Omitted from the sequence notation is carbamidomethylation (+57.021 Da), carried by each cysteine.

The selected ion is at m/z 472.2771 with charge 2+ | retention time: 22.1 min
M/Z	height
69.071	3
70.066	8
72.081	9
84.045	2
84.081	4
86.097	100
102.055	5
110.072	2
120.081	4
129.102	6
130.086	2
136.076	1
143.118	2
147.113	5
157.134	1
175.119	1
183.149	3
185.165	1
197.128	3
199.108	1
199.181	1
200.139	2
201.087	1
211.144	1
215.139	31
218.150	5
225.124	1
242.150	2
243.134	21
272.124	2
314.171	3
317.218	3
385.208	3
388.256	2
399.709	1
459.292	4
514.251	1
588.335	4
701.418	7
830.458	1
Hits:
1. IELEAAVAK: 0.99
Calculated mass: 942.5386 Da
Bond coverage: 8 of 8
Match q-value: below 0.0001
Species: Aliivibrio salmonicida
Precursor neutral mass: 942.540 Da
Annotation: immonium V 72.081; immonium E-H2O 84.045; immonium K-NH3 84.081; immonium L/I 86.097; immonium E 102.055; y1-H2O 129.102; y1-NH3 130.086; y1 147.113; y2-H2O 200.139; int. EA 201.087; a2 215.139; y2 218.150; b2-H2O 225.124; int. AAV 242.150; b2 243.134; int. EAA 272.124; int. LEA 314.171; y3 317.218; int. LEAA 385.208; y4 388.256; y5 459.292; y6 588.335; y7 701.418; y8 830.458

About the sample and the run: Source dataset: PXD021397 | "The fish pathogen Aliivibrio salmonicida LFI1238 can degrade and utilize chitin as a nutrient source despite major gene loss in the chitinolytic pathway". The sample was sourced from Aliivibrio salmonicida LFI1238. Sample conditions: strain: LFI1238; medium: minimal medium with 1% beta-chitin as sole carbon source; time: mid-exponential phase. Digestion was done with trypsin. Data were collected with HCD fragmentation on Q Exactive.